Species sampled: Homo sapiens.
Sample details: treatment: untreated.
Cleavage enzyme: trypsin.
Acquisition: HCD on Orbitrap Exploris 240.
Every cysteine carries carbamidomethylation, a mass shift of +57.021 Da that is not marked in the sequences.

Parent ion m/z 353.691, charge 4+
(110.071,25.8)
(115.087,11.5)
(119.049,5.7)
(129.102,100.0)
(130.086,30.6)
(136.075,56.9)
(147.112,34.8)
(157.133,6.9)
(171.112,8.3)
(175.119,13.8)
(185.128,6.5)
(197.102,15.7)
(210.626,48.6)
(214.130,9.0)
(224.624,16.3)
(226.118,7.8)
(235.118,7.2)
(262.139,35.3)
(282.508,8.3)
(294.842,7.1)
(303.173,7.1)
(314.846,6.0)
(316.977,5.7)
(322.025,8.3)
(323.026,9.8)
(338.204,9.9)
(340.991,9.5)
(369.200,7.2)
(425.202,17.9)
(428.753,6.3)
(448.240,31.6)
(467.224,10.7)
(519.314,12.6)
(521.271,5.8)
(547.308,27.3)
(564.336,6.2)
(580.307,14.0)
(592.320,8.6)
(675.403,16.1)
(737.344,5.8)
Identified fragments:
ion	m/z
y1+	147.112
y2+	262.139
y3+	425.202
y6+	737.344
b2+	214.130
b4+	448.240
b4++	224.624
b5+	547.308
b6+	675.403
b6++	338.204
y1-H2O+	129.102
y1-NH3+	130.086
b2-NH3+	197.102
a5+	519.314
internal PH	235.118
H immonium	110.071
Y immonium	136.075
Proposed peptide: GRPHVKPTNYDK 99%
Mods: none; Matched intensity: 66%; Source protein: tRNA-dihydrouridine(47) synthase [NAD(P)(+)]-like (DUS3L, Q96G46); Protein positions: 109-120; Measured neutral mass: 1410.735 Da; Residues whose order the peaks leave open: G1-R2, P3-H4, P7-N9